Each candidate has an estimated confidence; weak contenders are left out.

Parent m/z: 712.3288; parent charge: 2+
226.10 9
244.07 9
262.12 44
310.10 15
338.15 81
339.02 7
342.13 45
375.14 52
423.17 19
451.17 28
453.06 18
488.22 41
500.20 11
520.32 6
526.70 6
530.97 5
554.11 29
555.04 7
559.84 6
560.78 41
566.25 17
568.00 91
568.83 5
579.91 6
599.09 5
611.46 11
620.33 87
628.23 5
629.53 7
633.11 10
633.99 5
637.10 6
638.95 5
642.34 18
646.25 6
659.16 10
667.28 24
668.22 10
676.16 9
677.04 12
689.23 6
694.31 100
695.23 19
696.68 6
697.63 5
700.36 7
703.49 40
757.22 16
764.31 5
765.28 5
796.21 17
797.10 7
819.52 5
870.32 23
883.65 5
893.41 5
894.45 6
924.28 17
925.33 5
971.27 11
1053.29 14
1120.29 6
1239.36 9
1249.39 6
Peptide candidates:
1. AIWEQELTDM[+31.9898]R | probable
Formula: C60H94N16O22S | Theoretical neutral mass: 1422.6449 Da | Precursor error: -1.3 ppm | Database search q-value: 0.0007 | Protein: Aspartate aminotransferase (aspC, P00509) | Taxon: Escherichia coli
Fragment matches: 338.15: y2 | 453.06: y3 | 554.11: y4 | 667.28: y5 | 796.21: y6 | 924.28: y7 | 1053.29: y8 | 1239.36: y9 | 620.33: y9 2+ | 677.04: y10 2+ | 500.20: b4 | 628.23: b5 | 757.22: b6 | 870.32: b7 | 971.27: b8 | 1249.39: b10 | 703.49: precursor-H2O 2+ | 555.04: y4 iso1 | 668.22: y5 iso1 | 797.10: y6 iso1 | 925.33: y7 iso1

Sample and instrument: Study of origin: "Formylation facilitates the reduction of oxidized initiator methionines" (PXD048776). This one is from Escherichia coli. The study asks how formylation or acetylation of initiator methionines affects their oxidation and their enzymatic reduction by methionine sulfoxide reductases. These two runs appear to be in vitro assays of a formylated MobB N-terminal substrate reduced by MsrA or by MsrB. Conditions of this sample: method: C18 nanoLC, Orbitrap Fusion Lumos, positive mode, DDA CID. The digest was prepared with trypsin. The fragments were produced by CID. Fragment masses are of low resolution, good to about 0.5 m/z.